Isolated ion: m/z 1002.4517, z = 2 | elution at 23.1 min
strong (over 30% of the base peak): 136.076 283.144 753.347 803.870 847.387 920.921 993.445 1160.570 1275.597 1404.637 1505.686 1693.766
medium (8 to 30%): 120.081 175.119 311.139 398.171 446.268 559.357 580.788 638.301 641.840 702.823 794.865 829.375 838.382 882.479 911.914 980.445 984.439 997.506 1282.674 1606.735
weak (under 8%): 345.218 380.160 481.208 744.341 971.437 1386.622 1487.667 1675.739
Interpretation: YFSTTEDYDH[Carbamidomethyl]EITGLR
Probability: 0.60
Other contenders: YFSTTEDYDHE[Carbamidomethyl]ITGLR (0.15)
Too few site-determining ions to place the modification firmly.
Neutral mass: 2002.889 Da
Ion assignments for the leading candidate:
m/z 120.08: F immonium
m/z 136.08: Y immonium
m/z 175.12: y1
m/z 283.14: a2
m/z 311.14: b2
m/z 380.16: b3-H2O
m/z 398.17: b3
m/z 446.27: y4
m/z 481.21: b4-H2O
m/z 559.36: y5
m/z 580.79: y9++
m/z 638.30: y10++
m/z 702.82: y11++
m/z 744.34: y12-H2O++
m/z 753.35: y12++
m/z 794.87: y13-H2O++
m/z 803.87: y13++
m/z 838.38: y14-H2O++
m/z 847.39: y14++
m/z 882.48: y7
m/z 911.91: y15-H2O++
m/z 920.92: y15++
m/z 993.45: precursor-H2O++
m/z 997.51: y8
m/z 1160.57: y9
m/z 1275.60: y10
m/z 1386.62: y11-H2O
m/z 1404.64: y11
m/z 1487.67: y12-H2O
m/z 1505.69: y12
m/z 1606.74: y13
m/z 1693.77: y14

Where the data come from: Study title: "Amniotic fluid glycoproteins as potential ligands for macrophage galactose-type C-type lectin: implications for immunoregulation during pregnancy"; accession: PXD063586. The sample was prepared from Homo sapiens. Enzyme used for proteolysis: trypsin. The peptides were measured on Orbitrap Exploris 480.